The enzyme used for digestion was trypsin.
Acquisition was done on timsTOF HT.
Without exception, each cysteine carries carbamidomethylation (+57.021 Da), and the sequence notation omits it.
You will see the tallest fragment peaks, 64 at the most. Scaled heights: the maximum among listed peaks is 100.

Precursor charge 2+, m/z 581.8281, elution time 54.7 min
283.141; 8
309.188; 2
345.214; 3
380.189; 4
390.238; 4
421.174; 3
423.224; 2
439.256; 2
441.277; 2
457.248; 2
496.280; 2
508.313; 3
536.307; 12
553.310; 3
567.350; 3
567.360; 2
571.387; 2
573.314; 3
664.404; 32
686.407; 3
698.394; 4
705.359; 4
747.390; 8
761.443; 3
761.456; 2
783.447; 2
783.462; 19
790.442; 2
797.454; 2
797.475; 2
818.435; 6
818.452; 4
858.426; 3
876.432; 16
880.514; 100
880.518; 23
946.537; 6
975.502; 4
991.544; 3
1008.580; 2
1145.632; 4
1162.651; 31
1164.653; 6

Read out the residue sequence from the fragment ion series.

The precursor m/z of 581.8281 at charge 2+ translates to a neutral mass of 1161.642 Da.

y series | from C-terminus | start H2O + H+ (19.018):
y? 345.214: +326.196 = a gap, not read here
y? 571.387: +226.173 = a mass that would fit L/I + L/I
y? 686.407: +115.020 = D
y? 783.462: +97.055 = P
y? 880.514: +97.052 = P
y? 1008.580: +128.066 = Q
The last y ion falls 154.07 short of MH+, which corresponds to a gap consistent with G + P

In the b series, reading runs from the N-terminus and begins at a proton (1.007):
b? 283.141: +282.134 = a gap, not read here
b? 380.189: +97.048 = P
b? 705.359: +325.170 = a gap, not read here
b? 818.435: +113.076 = L/I
b? 946.537: +128.102 = K
Taking water and the last b ion from MH+ leaves 198.10 = a gap consistent with P + T

The complement of y 571.387 lies 113.09 from b 705.359: L/I

Result: <154.07>QPPDLLK<198.10>, incomplete where a mass is shown. I and L are not distinguished.

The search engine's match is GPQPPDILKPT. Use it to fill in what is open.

154.07 = GP (calculated 154.074)
198.10 = PT (calculated 198.100)
The whole peptide comes to 1161.639 Da, against 1161.642 measured.

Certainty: 99%
Fragment matches:
y8 880.514
int PPDILK 664.404
prec 1162.651
y7 783.462
int PPDIL 536.307
b3 283.141
b9 946.537
b8 818.435
b4 380.189
b7 705.359
y3 345.214
y6 686.407
y9-NH3 991.544
prec-NH3^2 573.314
y10^2 553.310
int PDILK 567.350
int PDIL 439.256
y9 1008.580
a8 790.442
y9-NH3^2 496.280
y4-NH3 441.277
int PPDI 423.224
y5 571.387